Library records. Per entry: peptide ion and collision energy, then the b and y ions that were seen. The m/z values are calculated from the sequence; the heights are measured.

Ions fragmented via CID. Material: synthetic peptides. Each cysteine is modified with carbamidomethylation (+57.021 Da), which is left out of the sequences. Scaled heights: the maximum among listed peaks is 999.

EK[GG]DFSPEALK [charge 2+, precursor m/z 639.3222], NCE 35
260.20 <130> <y2+>; 331.23 <190> <y3+>; 361.16 <50> <b5++>; 372.19 <170> <b2+>; 453.73 <20> <y8++>; 460.28 <70> <y4+>; 474.21 <40> <b7++>; 487.21 <100> <b3+>; 509.73 <30> <b8++>; 557.33 <999> <y5+>
566.27 <20> <b9++>; 574.80 <180> <y9++>; 644.36 <470> <y6+>; 721.32 <50> <b5+>; 791.43 <470> <y7+>; 906.46 <919> <y8+>; 947.41 <30> <b7+>; 1018.45 <60> <b8+>; 1131.53 <70> <b9+>

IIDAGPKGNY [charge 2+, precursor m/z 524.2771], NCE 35
182.08 <50> <y1+>; 227.18 <230> <b2+>; 342.20 <140> <b3+>; 411.19 <20> <y8++>; 413.24 <110> <b4+>; 433.74 <60> <b9++>; 467.74 <30> <y9++>; 470.26 <100> <b5+>; 578.29 <160> <y5+>; 635.31 <270> <y6+>
695.41 <20> <b7+>; 706.35 <160> <y7+>; 752.43 <10> <b8+>; 821.38 <999> <y8+>; 866.47 <160> <b9+>; 934.46 <30> <y9+>

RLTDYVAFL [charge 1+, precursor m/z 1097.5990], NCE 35
371.24 <40> <b3+>; 486.27 <999> <b4+>; 649.33 <80> <b5+>; 748.40 <60> <b6+>; 819.44 <120> <b7+>; 966.50 <300> <b8+>

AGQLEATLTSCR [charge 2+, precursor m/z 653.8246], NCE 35
257.12 <140> <b3+>; 335.15 <150> <y2+>; 370.21 <120> <b4+>; 404.70 <10> <y7++>; 422.18 <579> <y3+>; 499.25 <230> <b5+>; 523.23 <999> <y4+>; 525.77 <40> <y9++>; 570.29 <260> <b6+>; 589.80 <100> <y10++>
618.31 <40> <y11++>; 636.31 <609> <y5+>; 671.34 <120> <b7+>; 737.36 <579> <y6+>; 784.42 <330> <b8+>; 808.40 <739> <y7+>; 885.47 <250> <b9+>; 937.44 <519> <y8+>; 972.50 <40> <b10+>; 1050.52 <200> <y9+>
1132.53 <20> <b11+>

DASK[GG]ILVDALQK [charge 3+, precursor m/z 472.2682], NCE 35
147.11 <30> <y1+>; 187.07 <150> <b2+>; 258.62 <30> <b4++>; 274.10 <30> <b3+>; 275.17 <40> <y2+>; 287.66 <80> <y5++>; 315.17 <80> <b5++>; 337.20 <390> <y6++>; 371.71 <360> <b6++>; 388.26 <120> <y3+>
393.74 <330> <y7++>; 421.24 <370> <b7++>; 450.28 <110> <y8++>; 459.29 <150> <y4+>; 478.76 <10> <b8++>; 514.27 <100> <b9++>; 516.24 <50> <b4+>; 570.82 <40> <b10++>; 571.35 <160> <y9++>; 574.32 <779> <y5+>
614.87 <999> <y10++>; 629.33 <300> <b5+>; 634.85 <60> <b11++>; 650.39 <50> <y11++>; 673.39 <709> <y6+>; 742.41 <240> <b6+>; 786.47 <110> <y7+>; 841.48 <30> <b7+>

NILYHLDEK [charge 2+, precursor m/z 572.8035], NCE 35
228.13 <180> <b2+>; 276.16 <260> <y2+>; 341.22 <200> <b3+>; 391.18 <60> <y3+>; 459.24 <220> <y7++>; 504.27 <110> <y4+>; 515.78 <90> <y8++>; 641.33 <310> <y5+>; 754.42 <60> <b6+>; 804.39 <619> <y6+>
869.45 <649> <b7+>; 917.47 <999> <y7+>; 998.49 <60> <b8+>

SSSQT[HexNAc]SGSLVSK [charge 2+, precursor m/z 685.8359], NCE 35
234.14 <340> <y2+>; 262.10 <10> <b3+>; 333.21 <120> <y3+>; 390.16 <120> <b4+>; 446.30 <140> <y4+>; 491.26 <120> <y8++>; 533.33 <60> <y5+>; 555.29 <110> <y9++>; 590.35 <639> <y6+>; 598.80 <500> <y10++>
677.38 <999> <y7+>; 781.32 <20> <b6+>; 981.51 <250> <y8+>; 1137.53 <10> <b10+>; 1196.60 <20> <y10+>

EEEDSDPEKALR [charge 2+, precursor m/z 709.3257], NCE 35
259.09 <40> <b2+>; 288.20 <120> <y2+>; 357.22 <440> <y6++>; 359.24 <270> <y3+>; 388.14 <40> <b3+>; 414.73 <20> <y7++>; 458.25 <579> <y8++>; 487.34 <789> <y4+>; 503.16 <110> <b4+>; 515.76 <360> <y9++>
580.28 <879> <y10++>; 590.19 <50> <b5+>; 616.38 <100> <y5+>; 622.27 <10> <b11++>; 644.80 <460> <y11++>; 713.43 <999> <y6+>; 802.27 <20> <b7+>; 828.46 <310> <y7+>; 915.49 <719> <y8+>; 931.32 <150> <b8+>
1030.52 <350> <y9+>; 1059.41 <20> <b9+>; 1130.45 <50> <b10+>; 1159.56 <170> <y10+>; 1243.53 <140> <b11+>; 1288.60 <10> <y11+>

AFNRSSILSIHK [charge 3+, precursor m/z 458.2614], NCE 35
147.11 <40> <y1+>; 199.13 <20> <y3++>; 219.11 <80> <b2+>; 242.65 <40> <y4++>; 245.13 <30> <b4++>; 284.17 <70> <y2+>; 288.65 <30> <b5++>; 299.19 <340> <y5++>; 332.16 <40> <b6++>; 333.16 <50> <b3+>
355.73 <130> <y6++>; 388.71 <80> <b7++>; 397.26 <130> <y3+>; 399.25 <30> <y7++>; 442.76 <70> <y8++>; 445.25 <70> <b8++>; 484.29 <999> <y4+>; 488.76 <100> <b9++>; 489.26 <110> <b4+>; 520.81 <50> <y9++>
545.31 <20> <b10++>; 576.29 <50> <b5+>; 577.84 <769> <y10++>; 597.37 <979> <y5+>; 613.84 <250> <b11++>; 651.37 <240> <y11++>; 663.32 <330> <b6+>; 710.46 <110> <y6+>; 776.40 <460> <b7+>; 797.49 <20> <y7+>
884.52 <10> <y8+>; 889.49 <30> <b8+>; 1089.61 <30> <b10+>

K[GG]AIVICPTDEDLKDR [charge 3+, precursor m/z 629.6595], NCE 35
266.17 <30> <y4++>; 290.15 <20> <y2+>; 314.18 <180> <b2+>; 320.21 <10> <b5++>; 388.20 <80> <y6++>; 400.23 <20> <b6++>; 418.24 <70> <y3+>; 427.27 <260> <b3+>; 445.71 <40> <y7++>; 448.75 <10> <b7++>
496.24 <60> <y8++>; 499.28 <80> <b8++>; 526.33 <160> <b4+>; 531.32 <140> <y4+>; 544.76 <440> <y9++>; 556.79 <50> <b9++>; 621.31 <40> <b10++>; 639.42 <140> <b5+>; 646.35 <70> <y5+>; 681.32 <350> <y11++>
730.86 <529> <y12++>; 735.37 <40> <b12++>; 775.39 <70> <y6+>; 787.40 <999> <y13++>; 799.45 <150> <b6+>; 822.92 <220> <y14++>; 856.93 <90> <b14++>; 890.42 <90> <y7+>; 991.47 <30> <y8+>; 997.55 <20> <b8+>
1088.52 <230> <y9+>; 1112.58 <40> <b9+>; 1248.55 <20> <y10+>; 1356.65 <10> <b11+>

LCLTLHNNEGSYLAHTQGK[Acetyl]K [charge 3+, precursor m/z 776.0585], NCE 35
251.65 <30> <y4++>; 274.12 <70> <b2+>; 302.18 <30> <y5++>; 317.22 <150> <y2+>; 369.70 <30> <b6++>; 370.71 <30> <y6++>; 374.24 <100> <y3+>; 387.21 <60> <b3+>; 406.22 <20> <y7++>; 426.72 <20> <b7++>
462.77 <90> <y8++>; 483.74 <50> <b8++>; 488.25 <40> <b4+>; 502.30 <100> <y4+>; 544.30 <90> <y9++>; 548.27 <50> <b9++>; 576.78 <50> <b10++>; 587.81 <130> <y10++>; 601.34 <110> <b5+>; 603.35 <230> <y5+>
616.33 <200> <y11++>; 620.29 <50> <b11++>; 680.85 <80> <y12++>; 701.82 <350> <b12++>; 738.40 <529> <b6+>; 740.40 <380> <y6+>; 758.37 <999> <b13++>; 793.89 <110> <b14++>; 794.89 <170> <y14++>; 811.44 <260> <y7+>
852.44 <50> <b7+>; 862.41 <180> <b15++>; 863.42 <579> <y15++>; 912.94 <190> <b16++>; 919.96 <220> <y16++>; 924.53 <90> <y8+>; 966.48 <70> <b8+>; 970.48 <240> <y17++>; 1005.48 <260> <b18++>; 1027.03 <440> <y18++>
1087.59 <90> <y9+>; 1090.53 <470> <b19++>; 1095.53 <120> <b9+>; 1107.04 <40> <y19++>; 1152.55 <60> <b10+>; 1174.62 <80> <y10+>; 1231.64 <30> <y11+>; 1239.58 <30> <b11+>; 1515.73 <20> <b13+>; 1586.76 <10> <b14+>
1588.77 <20> <y14+>

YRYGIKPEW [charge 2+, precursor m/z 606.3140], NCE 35
205.10 <50> <y1+>; 320.17 <80> <b2+>; 334.14 <20> <y2+>; 391.22 <10> <b6++>; 431.19 <400> <y3+>; 439.75 <100> <b7++>; 446.73 <30> <y7++>; 483.24 <30> <b3+>; 504.27 <410> <b8++>; 524.78 <30> <y8++>
540.26 <40> <b4+>; 559.29 <110> <y4+>; 653.34 <270> <b5+>; 729.39 <20> <y6+>; 781.44 <999> <b6+>; 878.49 <20> <b7+>; 892.46 <60> <y7+>; 1007.53 <80> <b8+>